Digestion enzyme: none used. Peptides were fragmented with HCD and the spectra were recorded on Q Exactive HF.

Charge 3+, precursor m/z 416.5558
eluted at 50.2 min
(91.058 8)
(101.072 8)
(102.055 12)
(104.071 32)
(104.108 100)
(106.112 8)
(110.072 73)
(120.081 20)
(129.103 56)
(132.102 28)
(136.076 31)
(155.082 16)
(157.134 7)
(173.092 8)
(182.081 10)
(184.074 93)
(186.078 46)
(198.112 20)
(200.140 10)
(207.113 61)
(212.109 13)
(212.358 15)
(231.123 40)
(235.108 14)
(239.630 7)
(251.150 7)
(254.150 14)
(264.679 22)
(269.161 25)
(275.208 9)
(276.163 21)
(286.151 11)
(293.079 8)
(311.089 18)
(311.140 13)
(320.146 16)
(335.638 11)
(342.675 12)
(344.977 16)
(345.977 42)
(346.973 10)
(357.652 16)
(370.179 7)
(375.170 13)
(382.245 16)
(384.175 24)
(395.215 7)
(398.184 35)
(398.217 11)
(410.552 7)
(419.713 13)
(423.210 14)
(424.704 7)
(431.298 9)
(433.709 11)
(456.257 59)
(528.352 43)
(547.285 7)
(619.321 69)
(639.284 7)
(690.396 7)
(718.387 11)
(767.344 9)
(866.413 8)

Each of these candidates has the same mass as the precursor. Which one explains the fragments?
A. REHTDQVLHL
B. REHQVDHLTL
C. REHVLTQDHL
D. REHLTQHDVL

A, which is REHTDQVLHL. Series b and y, matched ions: 12 for A, 4 for B, 5 for C and 4 for D.

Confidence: almost certain, 99%
Ions assigned:
101.072 → Imm-Q
102.055 → Imm-E
110.072 → Imm-H
132.102 → y1
212.109 → b3++
251.150 → y2-H2O
269.161 → y2
286.151 → b2
311.140 → b5-H2O++
320.146 → b5++
375.170 → b6-H2O++
382.245 → y3
384.175 → b6++
395.215 → a3
410.552 → precursor-H2O+++
423.210 → b3
424.704 → b7-H2O++
433.709 → b7++
639.284 → b5
767.344 → b6
866.413 → b7